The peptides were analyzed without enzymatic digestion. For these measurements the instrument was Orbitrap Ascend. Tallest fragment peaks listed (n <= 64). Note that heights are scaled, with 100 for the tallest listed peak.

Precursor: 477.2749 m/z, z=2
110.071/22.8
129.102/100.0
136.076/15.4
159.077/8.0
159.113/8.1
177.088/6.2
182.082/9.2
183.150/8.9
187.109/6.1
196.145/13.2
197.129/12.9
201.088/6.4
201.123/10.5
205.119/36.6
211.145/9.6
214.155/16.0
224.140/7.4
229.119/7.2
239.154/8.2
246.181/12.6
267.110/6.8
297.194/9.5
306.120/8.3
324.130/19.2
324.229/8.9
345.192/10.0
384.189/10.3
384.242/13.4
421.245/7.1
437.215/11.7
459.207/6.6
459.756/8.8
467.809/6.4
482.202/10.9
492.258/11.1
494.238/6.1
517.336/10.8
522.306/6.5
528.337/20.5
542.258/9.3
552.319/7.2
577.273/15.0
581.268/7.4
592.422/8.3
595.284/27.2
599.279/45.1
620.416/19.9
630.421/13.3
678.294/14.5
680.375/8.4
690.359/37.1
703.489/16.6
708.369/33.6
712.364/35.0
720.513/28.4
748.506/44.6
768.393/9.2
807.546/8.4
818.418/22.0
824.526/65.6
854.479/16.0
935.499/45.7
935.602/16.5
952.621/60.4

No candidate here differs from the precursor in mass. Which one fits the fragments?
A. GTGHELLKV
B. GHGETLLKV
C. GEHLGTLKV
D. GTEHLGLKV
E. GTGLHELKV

C, GEHLGTLKV.

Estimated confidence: confident
Peaks accounted for:
690.359,b7-H2O
708.369,b7
595.284,b6
110.071,immonium H
324.130,b3
577.273,b6-H2O
384.242,y7++
630.421,y6
246.181,y2
437.215,b4
517.336,y5
680.375,a7
306.120,b3-H2O
159.077,a2
494.238,b5
Apparently also in the isolation window: QLLGSAHEV [z=2] - y3 384.189, y5 542.258, y6 599.279, y7 712.364